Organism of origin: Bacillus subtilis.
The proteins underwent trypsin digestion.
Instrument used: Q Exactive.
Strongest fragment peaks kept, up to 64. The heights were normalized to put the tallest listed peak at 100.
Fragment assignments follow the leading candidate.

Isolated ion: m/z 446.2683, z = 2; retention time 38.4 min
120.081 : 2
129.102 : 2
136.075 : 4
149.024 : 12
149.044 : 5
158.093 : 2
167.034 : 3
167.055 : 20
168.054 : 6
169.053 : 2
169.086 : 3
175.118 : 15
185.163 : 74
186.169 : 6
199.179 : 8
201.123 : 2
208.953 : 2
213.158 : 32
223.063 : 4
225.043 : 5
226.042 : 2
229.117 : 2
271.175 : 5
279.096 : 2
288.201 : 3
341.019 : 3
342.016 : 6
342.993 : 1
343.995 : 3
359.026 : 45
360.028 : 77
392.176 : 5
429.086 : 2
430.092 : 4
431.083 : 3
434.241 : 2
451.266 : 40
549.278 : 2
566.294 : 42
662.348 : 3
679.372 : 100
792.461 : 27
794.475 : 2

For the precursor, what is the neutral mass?
890.522 Da, obtained as 2 × (m/z − 1.00728).

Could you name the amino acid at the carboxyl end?
Arginine, i.e. R.

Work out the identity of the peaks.
m/z 175.118: y1 +R
m/z 288.201: y2 +L
m/z 451.266: y3 +Y
m/z 566.294: y4 +D
m/z 679.372: y5 +I
m/z 792.461: y6 +L
m/z 213.158: b2 +VL
m/z 158.093: y1-NH3
m/z 271.175: y2-NH3
m/z 434.241: y3-NH3
m/z 662.348: y5-NH3
m/z 185.163: a2
m/z 201.123: int ID-CO
m/z 229.117: int ID
m/z 279.096: int DY
m/z 136.075: immonium Y
m/z 186.169: a2 M+1

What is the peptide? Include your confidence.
{"VLIDYLR": "99%"}

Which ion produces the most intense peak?
That peak, m/z 679.372, is y5: the last 5 residues (IDYLR), charge 1+.